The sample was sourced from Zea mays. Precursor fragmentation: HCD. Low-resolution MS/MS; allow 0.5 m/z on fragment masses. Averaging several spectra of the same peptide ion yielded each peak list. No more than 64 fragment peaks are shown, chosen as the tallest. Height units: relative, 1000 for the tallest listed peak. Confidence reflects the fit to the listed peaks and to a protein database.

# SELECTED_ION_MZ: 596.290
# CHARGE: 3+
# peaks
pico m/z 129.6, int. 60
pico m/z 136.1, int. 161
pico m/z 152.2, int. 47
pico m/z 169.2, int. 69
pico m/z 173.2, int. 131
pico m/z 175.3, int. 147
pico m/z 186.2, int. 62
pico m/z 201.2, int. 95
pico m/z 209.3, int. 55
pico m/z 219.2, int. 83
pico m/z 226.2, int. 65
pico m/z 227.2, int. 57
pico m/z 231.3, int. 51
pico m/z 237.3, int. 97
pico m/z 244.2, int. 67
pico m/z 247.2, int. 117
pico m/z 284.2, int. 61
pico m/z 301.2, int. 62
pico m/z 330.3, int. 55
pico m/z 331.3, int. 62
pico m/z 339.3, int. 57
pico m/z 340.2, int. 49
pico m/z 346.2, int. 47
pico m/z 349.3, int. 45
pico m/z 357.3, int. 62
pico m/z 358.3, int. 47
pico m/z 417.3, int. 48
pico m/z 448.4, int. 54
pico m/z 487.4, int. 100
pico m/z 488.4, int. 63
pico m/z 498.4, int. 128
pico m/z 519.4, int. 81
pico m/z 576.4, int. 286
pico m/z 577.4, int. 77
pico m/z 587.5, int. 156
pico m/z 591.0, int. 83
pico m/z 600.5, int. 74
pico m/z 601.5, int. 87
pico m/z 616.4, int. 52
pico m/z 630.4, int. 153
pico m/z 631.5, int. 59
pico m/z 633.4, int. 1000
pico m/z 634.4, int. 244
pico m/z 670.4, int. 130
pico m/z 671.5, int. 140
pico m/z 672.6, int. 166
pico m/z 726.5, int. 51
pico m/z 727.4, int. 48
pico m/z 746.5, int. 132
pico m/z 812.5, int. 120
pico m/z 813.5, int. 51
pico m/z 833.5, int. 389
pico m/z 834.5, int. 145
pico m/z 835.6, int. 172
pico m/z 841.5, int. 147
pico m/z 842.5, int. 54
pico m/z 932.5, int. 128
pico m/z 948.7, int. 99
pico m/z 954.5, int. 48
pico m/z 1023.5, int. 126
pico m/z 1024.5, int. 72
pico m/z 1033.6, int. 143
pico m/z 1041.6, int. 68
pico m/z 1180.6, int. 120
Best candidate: NPHVFMDISIGGGSAER
Confidence: 99%
Mods: none
Elemental formula: C76H119N23O25S
Share of listed intensity explained: 47%
Assignments: 175.3 -> y(1)+, 519.4 -> y(5)+, 576.4 -> y(6)+, 633.4 -> y(7)+, 746.5 -> y(8)+, 833.5 -> y(9)+, 417.3 -> y(9)++, 670.4 -> y(13)++, 349.3 -> b(3)+, 448.4 -> b(4)+, 726.5 -> b(6)+, 841.5 -> b(7)+, 954.5 -> b(8)+, 1041.6 -> b(9)+, 357.3 -> y(3)-H2O+, 616.4 -> y(7)-NH3+, 331.3 -> b(3)-H2O+, 1023.5 -> b(9)-H2O+, 634.4 -> y(7)+ M+1, 834.5 -> y(9)+ M+1, 842.5 -> b(7)+ M+1